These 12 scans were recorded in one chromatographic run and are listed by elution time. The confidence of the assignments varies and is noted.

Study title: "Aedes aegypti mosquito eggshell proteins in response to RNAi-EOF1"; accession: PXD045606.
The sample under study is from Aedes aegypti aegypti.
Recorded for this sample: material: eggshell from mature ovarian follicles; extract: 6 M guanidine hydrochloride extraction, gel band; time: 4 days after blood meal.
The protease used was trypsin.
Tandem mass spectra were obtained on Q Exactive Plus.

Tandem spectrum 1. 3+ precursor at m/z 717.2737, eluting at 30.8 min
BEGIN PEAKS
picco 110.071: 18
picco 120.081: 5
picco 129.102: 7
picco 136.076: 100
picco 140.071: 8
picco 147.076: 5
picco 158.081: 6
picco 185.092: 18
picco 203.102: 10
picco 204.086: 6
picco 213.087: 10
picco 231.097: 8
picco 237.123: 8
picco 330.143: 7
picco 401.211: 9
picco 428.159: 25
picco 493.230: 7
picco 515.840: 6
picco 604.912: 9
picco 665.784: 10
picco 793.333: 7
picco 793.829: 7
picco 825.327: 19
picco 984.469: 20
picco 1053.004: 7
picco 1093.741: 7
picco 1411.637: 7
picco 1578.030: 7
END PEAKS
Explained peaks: none made
Top hit: no confident match

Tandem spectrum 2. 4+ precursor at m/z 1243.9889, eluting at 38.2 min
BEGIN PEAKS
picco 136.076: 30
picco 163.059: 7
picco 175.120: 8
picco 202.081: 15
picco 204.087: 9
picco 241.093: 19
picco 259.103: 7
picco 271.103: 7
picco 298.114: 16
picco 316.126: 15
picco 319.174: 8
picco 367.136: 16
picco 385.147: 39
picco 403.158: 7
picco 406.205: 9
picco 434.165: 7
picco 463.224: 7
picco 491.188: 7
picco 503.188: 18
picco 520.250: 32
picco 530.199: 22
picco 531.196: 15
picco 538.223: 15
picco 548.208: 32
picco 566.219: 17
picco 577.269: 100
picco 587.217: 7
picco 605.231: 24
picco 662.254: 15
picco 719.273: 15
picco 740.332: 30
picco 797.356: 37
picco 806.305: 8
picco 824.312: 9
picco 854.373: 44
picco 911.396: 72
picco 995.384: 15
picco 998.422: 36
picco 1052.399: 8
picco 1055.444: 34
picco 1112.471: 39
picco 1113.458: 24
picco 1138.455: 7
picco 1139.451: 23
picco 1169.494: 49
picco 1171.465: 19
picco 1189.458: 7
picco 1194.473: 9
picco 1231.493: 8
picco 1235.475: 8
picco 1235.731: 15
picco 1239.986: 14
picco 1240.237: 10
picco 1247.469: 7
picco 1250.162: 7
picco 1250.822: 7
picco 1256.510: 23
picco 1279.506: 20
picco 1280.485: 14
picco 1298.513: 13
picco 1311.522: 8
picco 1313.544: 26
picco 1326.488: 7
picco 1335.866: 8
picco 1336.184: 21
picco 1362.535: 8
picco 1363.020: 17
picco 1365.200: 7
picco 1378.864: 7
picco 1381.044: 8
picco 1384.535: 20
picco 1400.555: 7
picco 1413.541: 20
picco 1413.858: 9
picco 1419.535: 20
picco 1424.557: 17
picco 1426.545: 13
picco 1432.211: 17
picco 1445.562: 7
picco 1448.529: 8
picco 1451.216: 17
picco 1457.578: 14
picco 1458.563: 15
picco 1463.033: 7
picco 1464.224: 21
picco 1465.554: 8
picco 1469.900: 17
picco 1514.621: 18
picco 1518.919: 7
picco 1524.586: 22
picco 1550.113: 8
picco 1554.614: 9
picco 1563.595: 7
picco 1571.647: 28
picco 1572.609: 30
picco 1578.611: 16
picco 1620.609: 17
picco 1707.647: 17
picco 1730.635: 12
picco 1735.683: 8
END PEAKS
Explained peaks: none made
Top hit: not identified

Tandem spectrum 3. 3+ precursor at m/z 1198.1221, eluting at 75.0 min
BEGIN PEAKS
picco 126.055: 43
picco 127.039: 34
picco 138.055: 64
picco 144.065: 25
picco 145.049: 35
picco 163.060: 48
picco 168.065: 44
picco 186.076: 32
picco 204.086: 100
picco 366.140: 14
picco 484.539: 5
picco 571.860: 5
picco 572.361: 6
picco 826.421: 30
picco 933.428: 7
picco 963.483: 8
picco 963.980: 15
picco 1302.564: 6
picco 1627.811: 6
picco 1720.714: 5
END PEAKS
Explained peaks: none made
Top hit: unknown

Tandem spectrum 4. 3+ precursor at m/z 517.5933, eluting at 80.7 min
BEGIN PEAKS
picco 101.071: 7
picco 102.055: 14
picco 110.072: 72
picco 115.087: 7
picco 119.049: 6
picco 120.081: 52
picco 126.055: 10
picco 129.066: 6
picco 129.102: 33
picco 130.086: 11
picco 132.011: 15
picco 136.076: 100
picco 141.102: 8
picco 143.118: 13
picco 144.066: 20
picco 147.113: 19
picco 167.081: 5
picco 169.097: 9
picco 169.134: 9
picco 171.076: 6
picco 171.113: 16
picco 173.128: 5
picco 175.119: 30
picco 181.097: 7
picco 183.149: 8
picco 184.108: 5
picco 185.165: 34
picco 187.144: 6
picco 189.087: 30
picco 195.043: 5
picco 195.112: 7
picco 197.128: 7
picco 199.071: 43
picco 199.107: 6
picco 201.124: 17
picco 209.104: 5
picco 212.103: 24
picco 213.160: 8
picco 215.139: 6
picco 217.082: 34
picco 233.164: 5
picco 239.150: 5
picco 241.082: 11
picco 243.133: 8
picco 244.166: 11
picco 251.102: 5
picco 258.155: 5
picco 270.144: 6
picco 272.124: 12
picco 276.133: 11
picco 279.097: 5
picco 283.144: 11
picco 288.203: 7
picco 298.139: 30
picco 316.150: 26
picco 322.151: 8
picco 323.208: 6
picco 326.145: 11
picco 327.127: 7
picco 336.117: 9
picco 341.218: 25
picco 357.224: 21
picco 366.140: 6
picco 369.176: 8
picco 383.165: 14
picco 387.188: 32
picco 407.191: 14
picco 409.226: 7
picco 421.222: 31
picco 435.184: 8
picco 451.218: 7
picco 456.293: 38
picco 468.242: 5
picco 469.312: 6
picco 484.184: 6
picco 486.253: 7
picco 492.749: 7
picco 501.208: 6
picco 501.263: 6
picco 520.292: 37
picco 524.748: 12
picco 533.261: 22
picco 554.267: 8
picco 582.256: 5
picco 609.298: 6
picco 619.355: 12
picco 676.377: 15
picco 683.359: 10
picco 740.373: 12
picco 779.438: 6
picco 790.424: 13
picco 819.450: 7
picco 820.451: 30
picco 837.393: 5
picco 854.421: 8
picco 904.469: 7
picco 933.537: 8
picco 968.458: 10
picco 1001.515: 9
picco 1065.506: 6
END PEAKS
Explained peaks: 175.12 y1; 322.15 y2; 421.22 y3; 520.29 y4; 683.36 y5; 740.37 y6; 854.42 y7; 968.46 y8; 1065.51 y9; 533.26 y9++; 217.08 b2; 316.15 b3; 387.19 b4; 486.25 b5; 258.16 y2-CH4SO; 357.22 y3-CH4SO; 456.29 y4-CH4SO; 619.36 y5-CH4SO; 676.38 y6-CH4SO; 790.42 y7-CH4SO; 837.39 y7-NH3; 1001.52 y9-CH4SO; 501.26 y9-CH4SO++; 524.75 y9-NH3++; 199.07 b2-H2O; 298.14 b3-H2O; 369.18 b4-H2O; 468.24 b5-H2O; 189.09 a2; 326.15 int. PNN; 383.17 int. PNNG; 136.08 immonium Y
Top hit: DTVAVPNNGYVVM(+15.99)R 0.99
Error: +1.4 ppm
Bond coverage: 12 of 13
Order not fixed by the main ion series: D1-T2

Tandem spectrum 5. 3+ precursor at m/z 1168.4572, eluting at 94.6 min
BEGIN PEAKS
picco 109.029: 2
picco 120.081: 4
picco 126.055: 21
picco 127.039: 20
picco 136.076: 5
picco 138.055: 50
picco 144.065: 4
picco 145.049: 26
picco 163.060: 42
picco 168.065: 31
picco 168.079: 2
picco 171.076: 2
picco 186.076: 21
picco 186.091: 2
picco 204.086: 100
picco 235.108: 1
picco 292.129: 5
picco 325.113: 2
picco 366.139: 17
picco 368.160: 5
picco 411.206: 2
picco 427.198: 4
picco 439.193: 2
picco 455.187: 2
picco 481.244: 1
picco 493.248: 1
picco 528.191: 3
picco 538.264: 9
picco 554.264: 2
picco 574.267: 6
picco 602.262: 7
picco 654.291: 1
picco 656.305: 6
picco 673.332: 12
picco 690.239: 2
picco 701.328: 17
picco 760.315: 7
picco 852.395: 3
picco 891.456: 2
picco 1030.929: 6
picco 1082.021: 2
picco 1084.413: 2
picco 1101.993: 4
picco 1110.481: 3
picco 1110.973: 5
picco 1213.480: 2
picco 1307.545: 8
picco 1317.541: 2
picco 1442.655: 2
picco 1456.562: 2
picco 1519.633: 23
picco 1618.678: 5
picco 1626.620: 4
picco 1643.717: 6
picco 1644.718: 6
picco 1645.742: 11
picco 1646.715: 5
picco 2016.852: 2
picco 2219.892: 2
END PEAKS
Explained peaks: 120.08 immonium F
Top hit: (+42.01)-MTGEPEFQPEDSPWDTDFTENEEGMEEER 0.30

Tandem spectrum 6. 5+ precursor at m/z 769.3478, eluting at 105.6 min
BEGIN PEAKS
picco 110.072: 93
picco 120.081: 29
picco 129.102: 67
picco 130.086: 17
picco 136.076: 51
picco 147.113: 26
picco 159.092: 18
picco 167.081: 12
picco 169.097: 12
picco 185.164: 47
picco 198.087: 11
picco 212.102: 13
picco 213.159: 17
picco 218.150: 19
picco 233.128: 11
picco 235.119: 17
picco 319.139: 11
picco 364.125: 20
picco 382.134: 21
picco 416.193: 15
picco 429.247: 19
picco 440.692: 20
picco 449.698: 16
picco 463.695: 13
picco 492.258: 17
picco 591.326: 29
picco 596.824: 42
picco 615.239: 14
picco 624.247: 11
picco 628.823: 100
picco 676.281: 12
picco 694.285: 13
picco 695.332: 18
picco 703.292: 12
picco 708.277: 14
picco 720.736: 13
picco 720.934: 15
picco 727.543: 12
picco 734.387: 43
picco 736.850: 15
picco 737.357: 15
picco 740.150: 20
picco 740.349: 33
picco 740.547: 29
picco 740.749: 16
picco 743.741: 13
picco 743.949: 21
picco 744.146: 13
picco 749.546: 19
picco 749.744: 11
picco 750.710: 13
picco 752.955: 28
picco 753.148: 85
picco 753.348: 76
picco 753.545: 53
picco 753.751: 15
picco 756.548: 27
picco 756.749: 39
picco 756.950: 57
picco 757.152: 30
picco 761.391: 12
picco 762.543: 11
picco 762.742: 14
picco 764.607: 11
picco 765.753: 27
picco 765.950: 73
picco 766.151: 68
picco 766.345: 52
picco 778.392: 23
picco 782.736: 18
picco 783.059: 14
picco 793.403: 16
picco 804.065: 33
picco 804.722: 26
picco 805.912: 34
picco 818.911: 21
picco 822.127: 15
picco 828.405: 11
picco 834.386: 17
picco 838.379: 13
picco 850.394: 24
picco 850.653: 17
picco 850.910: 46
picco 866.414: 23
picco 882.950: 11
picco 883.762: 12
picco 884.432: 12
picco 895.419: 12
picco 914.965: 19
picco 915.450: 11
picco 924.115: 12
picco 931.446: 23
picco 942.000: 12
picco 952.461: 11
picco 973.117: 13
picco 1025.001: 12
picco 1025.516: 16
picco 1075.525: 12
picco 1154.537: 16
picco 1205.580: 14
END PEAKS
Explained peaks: none made
Top hit: unassigned

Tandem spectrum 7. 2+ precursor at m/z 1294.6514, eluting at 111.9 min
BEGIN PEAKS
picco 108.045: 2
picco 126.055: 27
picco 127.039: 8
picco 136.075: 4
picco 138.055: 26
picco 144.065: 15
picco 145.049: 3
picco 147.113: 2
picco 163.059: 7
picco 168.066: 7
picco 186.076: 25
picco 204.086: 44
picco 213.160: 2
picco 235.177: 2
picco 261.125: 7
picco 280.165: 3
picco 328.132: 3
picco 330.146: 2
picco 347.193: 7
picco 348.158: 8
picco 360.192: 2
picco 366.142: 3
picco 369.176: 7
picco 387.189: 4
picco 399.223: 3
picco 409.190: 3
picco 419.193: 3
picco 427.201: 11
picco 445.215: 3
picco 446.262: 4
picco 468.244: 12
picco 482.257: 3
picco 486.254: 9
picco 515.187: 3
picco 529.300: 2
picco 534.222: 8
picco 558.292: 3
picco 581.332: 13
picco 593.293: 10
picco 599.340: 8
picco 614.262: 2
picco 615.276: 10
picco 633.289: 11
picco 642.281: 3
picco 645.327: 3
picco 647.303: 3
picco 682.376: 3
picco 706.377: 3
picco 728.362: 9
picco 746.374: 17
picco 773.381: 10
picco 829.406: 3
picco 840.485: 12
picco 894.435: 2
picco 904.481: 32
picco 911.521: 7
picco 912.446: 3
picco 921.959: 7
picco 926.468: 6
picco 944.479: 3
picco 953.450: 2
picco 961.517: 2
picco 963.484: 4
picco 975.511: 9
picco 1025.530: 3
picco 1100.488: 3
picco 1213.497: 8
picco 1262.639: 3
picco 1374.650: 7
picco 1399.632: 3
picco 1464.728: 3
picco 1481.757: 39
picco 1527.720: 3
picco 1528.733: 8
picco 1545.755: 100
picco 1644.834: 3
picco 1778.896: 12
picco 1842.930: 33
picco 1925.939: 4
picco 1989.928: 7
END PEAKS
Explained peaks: 147.11 y1; 347.19 y3; 446.26 y4; 593.29 y5; 706.38 y6; 904.48 y8; 975.51 y9; 1545.76 y15; 773.38 y15++; 1644.83 y16; 1842.93 y18; 921.96 y18++; 1989.93 y19; 213.16 b2; 399.22 b4; 486.25 b5; 599.34 b6; 746.37 b7; 944.48 b9; 529.30 y5-CH4SO; 840.49 y8-CH4SO; 911.52 y9-CH4SO; 1481.76 y15-CH4SO; 1527.72 y15-H2O; 1528.73 y15-NH3; 468.24 b5-H2O; 581.33 b6-H2O; 682.38 b7-CH4SO; 728.36 b7-H2O; 926.47 b9-H2O; 1025.53 b10-H2O; 261.13 int. IM(+15.99); 330.15 int. SIM(+15.99)-H2O; 348.16 int. SIM(+15.99); 360.19 int. IM(+15.99)V; 387.19 int. DASI; 419.19 int. ASIM(+15.99); 482.26 int. PTVPS; 558.29 int. PTIM(+15.99)V
Top hit: IVDASIM(+15.99)PTVPSGNTNAPTIM(+15.99)VAEK 0.99
Error: +0.3 ppm
Bond coverage: 14 of 24
Species: Aedes aegypti
Order not fixed by the main ion series: I1-V2, D3-A4, P8-T9, P11-N16, P18-T19, A23-E24

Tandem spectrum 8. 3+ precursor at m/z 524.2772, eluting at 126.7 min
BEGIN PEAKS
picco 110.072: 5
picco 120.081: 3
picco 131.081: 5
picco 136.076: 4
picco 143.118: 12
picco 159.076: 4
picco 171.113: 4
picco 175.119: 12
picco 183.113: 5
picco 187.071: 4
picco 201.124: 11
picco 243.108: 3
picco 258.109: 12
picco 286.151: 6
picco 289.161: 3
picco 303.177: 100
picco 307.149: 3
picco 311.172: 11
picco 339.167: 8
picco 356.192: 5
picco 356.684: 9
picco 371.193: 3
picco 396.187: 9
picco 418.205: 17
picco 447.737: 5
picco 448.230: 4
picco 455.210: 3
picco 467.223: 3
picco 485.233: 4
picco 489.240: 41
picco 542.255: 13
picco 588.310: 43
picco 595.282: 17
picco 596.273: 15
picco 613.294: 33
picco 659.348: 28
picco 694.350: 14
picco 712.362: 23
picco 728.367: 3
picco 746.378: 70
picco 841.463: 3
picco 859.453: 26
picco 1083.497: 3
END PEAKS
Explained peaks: 175.12 y1; 303.18 y2; 418.21 y3; 489.24 y4; 588.31 y5; 659.35 y6; 746.38 y7; 859.45 y8; 243.11 b3; 356.19 b4; 542.26 b6; 613.29 b7; 712.36 b8; 286.15 y2-NH3; 728.37 y7-H2O; 339.17 b4-NH3; 396.19 b5-NH3; 595.28 b7-H2O; 596.27 b7-NH3; 694.35 b8-H2O; 131.08 int. SA-CO; 143.12 int. GI-CO; 159.08 int. SA; 171.11 int. GI; 183.11 int. LS-H2O; 187.07 int. GE; 201.12 int. LS; 258.11 int. GEA; 371.19 int. IGEA
Top hit: QGGIGEAVLSAVADQR 0.99
Error: -0.8 ppm
Bond coverage: 12 of 15
Species: Aedes aegypti
Order not fixed by the main ion series: Q1-G3, G5-E6

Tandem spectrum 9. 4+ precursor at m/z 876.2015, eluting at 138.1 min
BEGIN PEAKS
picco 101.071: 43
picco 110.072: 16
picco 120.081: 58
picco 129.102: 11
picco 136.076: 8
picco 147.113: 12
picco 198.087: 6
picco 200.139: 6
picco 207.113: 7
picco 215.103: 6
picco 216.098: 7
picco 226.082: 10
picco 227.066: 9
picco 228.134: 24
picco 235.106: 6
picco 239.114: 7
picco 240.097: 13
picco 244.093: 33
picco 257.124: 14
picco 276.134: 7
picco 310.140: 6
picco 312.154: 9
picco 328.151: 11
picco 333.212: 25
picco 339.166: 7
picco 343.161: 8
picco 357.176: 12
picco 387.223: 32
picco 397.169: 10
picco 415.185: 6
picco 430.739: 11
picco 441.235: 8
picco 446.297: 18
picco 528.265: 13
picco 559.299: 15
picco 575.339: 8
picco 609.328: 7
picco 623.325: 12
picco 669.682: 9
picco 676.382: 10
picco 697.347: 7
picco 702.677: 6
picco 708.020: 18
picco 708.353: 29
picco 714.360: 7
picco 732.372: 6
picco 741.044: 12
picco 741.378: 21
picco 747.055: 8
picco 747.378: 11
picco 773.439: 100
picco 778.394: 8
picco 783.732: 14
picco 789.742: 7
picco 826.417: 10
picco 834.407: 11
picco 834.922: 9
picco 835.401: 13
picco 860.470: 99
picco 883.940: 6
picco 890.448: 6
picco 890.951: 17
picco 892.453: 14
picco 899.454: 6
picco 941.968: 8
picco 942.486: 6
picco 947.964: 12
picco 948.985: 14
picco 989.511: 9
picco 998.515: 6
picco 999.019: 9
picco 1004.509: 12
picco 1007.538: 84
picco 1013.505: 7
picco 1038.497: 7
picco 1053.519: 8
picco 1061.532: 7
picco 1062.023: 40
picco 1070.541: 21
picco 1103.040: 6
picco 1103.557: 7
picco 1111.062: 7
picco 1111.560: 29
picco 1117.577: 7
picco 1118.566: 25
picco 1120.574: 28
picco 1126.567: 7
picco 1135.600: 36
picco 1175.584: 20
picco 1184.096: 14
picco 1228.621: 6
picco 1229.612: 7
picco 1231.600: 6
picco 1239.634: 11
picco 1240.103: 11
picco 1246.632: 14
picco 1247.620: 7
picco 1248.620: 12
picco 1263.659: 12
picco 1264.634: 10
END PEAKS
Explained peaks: 147.11 y1; 333.21 y3; 446.30 y4; 575.34 y5; 676.38 y6; 773.44 y7; 387.22 y7++; 860.47 y8; 430.74 y8++; 1007.54 y9; 1135.60 y10; 1263.66 y11; 244.09 b2; 357.18 b3; 899.45 b16++; 1070.54 b19++; 747.06 b20+++; 1184.10 b21++; 789.74 b21+++; 129.10 y1-H2O; 1117.58 y10-H2O; 1118.57 y10-NH3; 559.30 y10-H2O++; 1246.63 y11-NH3; 623.33 y11-H2O++; 226.08 b2-H2O; 227.07 b2-NH3; 339.17 b3-H2O; 397.17 b4-NH3; 697.35 b7-H2O; 834.41 b8-H2O; 835.40 b8-NH3; 890.45 b16-H2O++; 890.95 b16-NH3++; 947.96 b17-NH3++; 1004.51 b18-NH3++; 1061.53 b19-H2O++; 1062.02 b19-NH3++; 1111.06 b20-H2O++; 1111.56 b20-NH3++; 1175.58 b21-NH3++; 101.07 a1; 216.10 a2; 200.14 int. IN-CO; 207.11 int. FS-CO; 215.10 int. DV; 228.13 int. IN; 235.11 int. FS; 257.12 int. QQ; 276.13 int. FQ; 310.14 int. PTE-H2O; 328.15 int. PTE; 343.16 int. NLD; 441.24 int. PTEI; 528.27 int. PTEIS; 110.07 immonium H; 120.08 immonium F
Top hit: QDIGSTIHADKDKFQINLDVQQFSPTEISVK 0.99
Error: -0.5 ppm
Bond coverage: 14 of 30
Species: Aedes aegypti
Order not fixed by the main ion series: Q1-D2, G4-I16, N17-D19, S29-V30

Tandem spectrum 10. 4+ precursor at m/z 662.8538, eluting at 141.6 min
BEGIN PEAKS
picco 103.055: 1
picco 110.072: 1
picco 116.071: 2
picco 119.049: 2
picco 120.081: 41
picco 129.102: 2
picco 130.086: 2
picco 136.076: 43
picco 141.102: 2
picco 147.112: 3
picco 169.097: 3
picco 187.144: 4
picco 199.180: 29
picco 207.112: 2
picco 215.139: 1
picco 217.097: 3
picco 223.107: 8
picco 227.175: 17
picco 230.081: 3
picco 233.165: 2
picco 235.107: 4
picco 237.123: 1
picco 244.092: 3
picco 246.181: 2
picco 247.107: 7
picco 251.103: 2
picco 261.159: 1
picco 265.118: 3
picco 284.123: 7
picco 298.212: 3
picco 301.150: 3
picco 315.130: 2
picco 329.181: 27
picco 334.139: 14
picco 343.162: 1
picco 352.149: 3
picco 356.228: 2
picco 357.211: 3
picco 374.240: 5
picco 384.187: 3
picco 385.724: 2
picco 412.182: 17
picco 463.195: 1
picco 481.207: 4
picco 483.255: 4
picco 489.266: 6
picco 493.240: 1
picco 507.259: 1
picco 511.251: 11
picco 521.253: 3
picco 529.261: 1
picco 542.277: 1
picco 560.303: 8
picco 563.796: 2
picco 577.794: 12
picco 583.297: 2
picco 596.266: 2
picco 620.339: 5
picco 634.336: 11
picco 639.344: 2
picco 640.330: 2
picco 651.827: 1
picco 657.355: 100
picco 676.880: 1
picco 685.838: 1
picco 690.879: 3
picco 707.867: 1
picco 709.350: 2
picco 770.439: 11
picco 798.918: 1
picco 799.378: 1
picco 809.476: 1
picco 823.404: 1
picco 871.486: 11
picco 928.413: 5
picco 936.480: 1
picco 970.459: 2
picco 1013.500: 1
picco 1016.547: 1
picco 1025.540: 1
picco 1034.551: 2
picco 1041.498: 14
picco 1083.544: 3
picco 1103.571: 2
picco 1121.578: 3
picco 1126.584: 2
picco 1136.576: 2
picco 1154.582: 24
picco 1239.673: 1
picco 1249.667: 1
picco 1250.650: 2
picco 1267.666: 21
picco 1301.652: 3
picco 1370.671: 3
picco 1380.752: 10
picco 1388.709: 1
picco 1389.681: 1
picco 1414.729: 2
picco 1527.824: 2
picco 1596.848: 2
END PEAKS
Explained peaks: 147.11 y1; 246.18 y2; 374.24 y3; 489.27 y4; 560.30 y5; 657.36 y6; 329.18 y6++; 770.44 y7; 385.72 y7++; 871.49 y8; 1034.55 y9; 1121.58 y10; 227.18 b2; 298.21 b3; 1025.54 b9; 1154.58 b10; 577.79 b10++; 1267.67 b11; 634.34 b11++; 1380.75 b12; 690.88 b12++; 1527.82 b13; 129.10 y1-H2O; 130.09 y1-NH3; 356.23 y3-H2O; 357.21 y3-NH3; 639.34 y6-H2O; 640.33 y6-NH3; 1016.55 y9-H2O; 1103.57 y10-H2O; 1136.58 b10-H2O; 1249.67 b11-H2O; 1250.65 b11-NH3; 1596.85 b14-H2O; 798.92 b14-H2O++; 199.18 a2; 1126.58 a10; 1239.67 a11; 141.10 int. PA-CO; 169.10 int. PA; 187.14 int. TL-CO; 207.11 int. FS-CO; 215.14 int. TL; 217.10 int. FS-H2O; 223.11 int. SY-CO; 233.17 int. LF-CO; 235.11 int. FS; 237.12 int. YT-CO; 244.09 int. DQ; 247.11 int. YT-H2O; 251.10 int. SY; 261.16 int. LF; 265.12 int. YT; 284.12 int. PAD; 315.13 int. ADQ; 334.14 int. SYT-H2O; 343.16 int. DQV; 352.15 int. SYT; 412.18 int. PADQ; 511.25 int. LFSY; 110.07 immonium H; 120.08 immonium F; 136.08 immonium Y
Top hit: ILAFNLHTDELLFSYTLPADQVK 0.99
Error: -1.4 ppm
Bond coverage: 16 of 22
Order not fixed by the main ion series: F4-D9

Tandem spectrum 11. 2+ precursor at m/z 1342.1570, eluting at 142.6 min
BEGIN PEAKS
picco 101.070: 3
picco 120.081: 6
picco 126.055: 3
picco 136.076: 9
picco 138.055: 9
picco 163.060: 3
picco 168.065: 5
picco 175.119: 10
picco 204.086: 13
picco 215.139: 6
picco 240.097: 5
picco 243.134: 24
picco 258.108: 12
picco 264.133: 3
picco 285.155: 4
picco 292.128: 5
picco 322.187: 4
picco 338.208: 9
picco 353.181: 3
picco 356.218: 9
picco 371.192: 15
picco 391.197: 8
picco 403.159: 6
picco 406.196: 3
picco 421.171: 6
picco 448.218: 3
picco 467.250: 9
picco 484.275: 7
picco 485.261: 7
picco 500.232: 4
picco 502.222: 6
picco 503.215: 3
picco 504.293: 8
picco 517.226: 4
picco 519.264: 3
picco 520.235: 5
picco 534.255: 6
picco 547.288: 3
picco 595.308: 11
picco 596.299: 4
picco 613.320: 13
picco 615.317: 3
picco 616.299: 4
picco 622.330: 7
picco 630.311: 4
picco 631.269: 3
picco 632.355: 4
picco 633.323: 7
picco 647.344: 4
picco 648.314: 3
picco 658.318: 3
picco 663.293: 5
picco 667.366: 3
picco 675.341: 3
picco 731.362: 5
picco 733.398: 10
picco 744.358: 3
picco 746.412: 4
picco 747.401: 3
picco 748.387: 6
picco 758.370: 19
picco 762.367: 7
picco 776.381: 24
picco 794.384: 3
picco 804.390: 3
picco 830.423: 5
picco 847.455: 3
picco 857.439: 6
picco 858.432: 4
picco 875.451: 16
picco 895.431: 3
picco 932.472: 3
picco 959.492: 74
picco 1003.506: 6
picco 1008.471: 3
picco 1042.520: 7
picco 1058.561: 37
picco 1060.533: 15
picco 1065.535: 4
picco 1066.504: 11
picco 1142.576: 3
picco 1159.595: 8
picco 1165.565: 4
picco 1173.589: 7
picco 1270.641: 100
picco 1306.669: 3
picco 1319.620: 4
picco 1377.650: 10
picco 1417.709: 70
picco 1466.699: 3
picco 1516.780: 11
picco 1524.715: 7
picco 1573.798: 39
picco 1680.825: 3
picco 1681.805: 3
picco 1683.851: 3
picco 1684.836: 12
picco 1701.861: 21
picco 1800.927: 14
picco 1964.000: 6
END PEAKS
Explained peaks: 175.12 y1; 1066.50 y8; 1165.57 y9; 1377.65 y11; 1524.72 y12; 243.13 b2; 356.22 b3; 485.26 b4; 613.32 b5; 776.38 b6; 875.45 b7; 1003.51 b8; 1060.53 b9; 1159.60 b10; 1306.67 b11; 338.21 b3-H2O; 467.25 b4-H2O; 595.31 b5-H2O; 758.37 b6-H2O; 857.44 b7-H2O; 858.43 b7-NH3; 1042.52 b9-H2O; 1142.58 b10-NH3; 215.14 a2; 748.39 a6; 847.46 a7; 285.16 int. VQG; 353.18 int. LEQ-H2O; 371.19 int. LEQ; 391.20 int. QYV; 403.16 int. EQY-H2O; 421.17 int. EQY; 448.22 int. YVQG; 484.28 int. LLEQ; 534.26 int. LEQY; 101.07 immonium Q; 120.08 immonium F; 136.08 immonium Y
Top hit: ELLEQYVQGVFPDVPETQC(+57.02)LYR 0.99
Error: -0.2 ppm
Bond coverage: 13 of 21
Order not fixed by the main ion series: E1-L2, P12-D13, P15-Y21

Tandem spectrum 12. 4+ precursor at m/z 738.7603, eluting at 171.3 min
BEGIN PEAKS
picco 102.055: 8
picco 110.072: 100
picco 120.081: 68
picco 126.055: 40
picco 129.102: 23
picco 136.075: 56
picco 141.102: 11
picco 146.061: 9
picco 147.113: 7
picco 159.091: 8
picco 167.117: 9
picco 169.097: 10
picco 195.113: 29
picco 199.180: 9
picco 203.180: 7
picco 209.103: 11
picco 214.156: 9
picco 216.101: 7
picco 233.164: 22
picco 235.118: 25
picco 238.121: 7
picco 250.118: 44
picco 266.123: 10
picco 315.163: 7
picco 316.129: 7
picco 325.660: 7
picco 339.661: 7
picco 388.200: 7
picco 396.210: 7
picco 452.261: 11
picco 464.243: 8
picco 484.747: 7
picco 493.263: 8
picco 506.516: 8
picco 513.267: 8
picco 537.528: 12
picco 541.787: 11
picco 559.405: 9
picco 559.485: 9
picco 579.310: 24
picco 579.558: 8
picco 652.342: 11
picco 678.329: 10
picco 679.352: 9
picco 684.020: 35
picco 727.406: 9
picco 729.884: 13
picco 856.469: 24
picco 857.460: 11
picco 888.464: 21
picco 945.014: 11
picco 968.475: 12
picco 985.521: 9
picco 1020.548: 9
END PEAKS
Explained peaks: none made
Top hit: unknown